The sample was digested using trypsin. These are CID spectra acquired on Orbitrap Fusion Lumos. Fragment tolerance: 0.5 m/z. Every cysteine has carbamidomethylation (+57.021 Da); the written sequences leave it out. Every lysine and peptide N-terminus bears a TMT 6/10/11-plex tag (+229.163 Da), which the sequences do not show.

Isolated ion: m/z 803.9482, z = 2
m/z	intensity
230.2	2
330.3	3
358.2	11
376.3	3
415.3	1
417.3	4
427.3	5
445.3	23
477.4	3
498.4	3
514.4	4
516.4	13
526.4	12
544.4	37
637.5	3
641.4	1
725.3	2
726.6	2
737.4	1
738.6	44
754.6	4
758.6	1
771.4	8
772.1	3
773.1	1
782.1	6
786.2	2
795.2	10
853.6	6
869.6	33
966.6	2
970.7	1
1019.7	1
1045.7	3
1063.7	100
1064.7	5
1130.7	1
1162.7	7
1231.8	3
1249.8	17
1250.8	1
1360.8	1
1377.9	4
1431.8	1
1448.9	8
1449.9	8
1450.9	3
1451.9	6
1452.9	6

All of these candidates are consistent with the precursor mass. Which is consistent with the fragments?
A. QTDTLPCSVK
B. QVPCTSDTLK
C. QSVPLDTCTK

QSVPLDTCTK, choice C. b and y ion matches: 5 for A, 4 for B and 19 for C.

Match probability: 99%
Peaks accounted for: y(7) 1063.7; y(4) 738.6; b(3) 544.4; b(6) 869.6; b(2) 445.3; y(9) 1249.8; a(3) 516.4; b(3)-H2O 526.4; b(1) 358.2; p-H2O++ 795.2; y(8) 1162.7; y(5) 853.6; y(7) 13C 1064.7; a(2) 417.3; b(5) 754.6; y(1) 376.3; a(1) 330.3; y(3) 637.5; y(7)-H2O 1045.7; y(2) 477.4; a(5) 726.6; y(6) 966.6; b(8) 1130.7; b(7) 970.7; b(4) 641.4; y(9) 13C 1250.8